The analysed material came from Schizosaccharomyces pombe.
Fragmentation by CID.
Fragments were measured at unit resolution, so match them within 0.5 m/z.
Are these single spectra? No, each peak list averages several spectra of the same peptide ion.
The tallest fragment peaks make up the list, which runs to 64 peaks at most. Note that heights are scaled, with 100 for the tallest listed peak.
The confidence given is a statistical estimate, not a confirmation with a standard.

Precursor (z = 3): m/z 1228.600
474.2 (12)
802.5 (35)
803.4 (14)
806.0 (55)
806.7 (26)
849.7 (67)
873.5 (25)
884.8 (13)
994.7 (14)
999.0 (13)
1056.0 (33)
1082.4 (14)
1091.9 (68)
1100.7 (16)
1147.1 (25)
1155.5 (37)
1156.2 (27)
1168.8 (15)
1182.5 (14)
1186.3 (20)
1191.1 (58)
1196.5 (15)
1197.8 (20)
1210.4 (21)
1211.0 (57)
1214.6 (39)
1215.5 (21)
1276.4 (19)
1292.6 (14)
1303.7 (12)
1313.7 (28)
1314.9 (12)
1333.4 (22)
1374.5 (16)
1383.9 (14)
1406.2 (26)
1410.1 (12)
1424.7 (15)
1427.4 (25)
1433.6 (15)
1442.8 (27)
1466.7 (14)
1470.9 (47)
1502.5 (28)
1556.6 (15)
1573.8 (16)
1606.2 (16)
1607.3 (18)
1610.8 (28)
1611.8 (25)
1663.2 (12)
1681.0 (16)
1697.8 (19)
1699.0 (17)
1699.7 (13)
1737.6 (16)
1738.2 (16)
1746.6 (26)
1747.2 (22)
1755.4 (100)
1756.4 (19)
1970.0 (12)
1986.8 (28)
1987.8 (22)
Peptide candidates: {"GSTPQTTASSTNVAAQANNNASPAEVNNLAGSLADALR": "99%"}
Modifications: none
Elemental formula: C149H247N49O60
Share of listed intensity explained: 72%
Order not fixed by the main ion series: G1-Q5, T6-A8, V13-A14, N19-A21, P23-A24, N28-L29, G31-A34, A36-L37
Annotation: 474.2 = y4, 802.5 = y8, 873.5 = y9, 1100.7 = y11, 1214.6 = y12, 1313.7 = y13, 1442.8 = y14, 1610.8 = y16, 806.0 = y16 2+, 1697.8 = y17, 849.7 = y17 2+, 999.0 = y20 2+, 1056.0 = y21 2+, 1091.9 = y22 2+, 1155.5 = y23 2+, 1191.1 = y24 2+, 1276.4 = y26 2+, 1333.4 = y27 2+, 1383.9 = y28 2+, 1427.4 = y29 2+, 1470.9 = y30 2+, 1607.3 = y33 2+, 1303.7 = b14, 1374.5 = b15, 1502.5 = b16, 1573.8 = b17, 1986.8 = b21, 1186.3 = b25 2+, 1292.6 = b27 2+, 1406.2 = b29 2+, 1606.2 = b34 2+, 1663.2 = b35 2+, 1755.4 = b37 2+, 1424.7 = y14-H2O, 1746.6 = b37-H2O 2+, 1556.6 = y32 2+ or b17-NH3, 803.4 = y8 M+1, 1215.5 = y12 M+1, 1611.8 = y16 M+1, 1987.8 = b21 M+1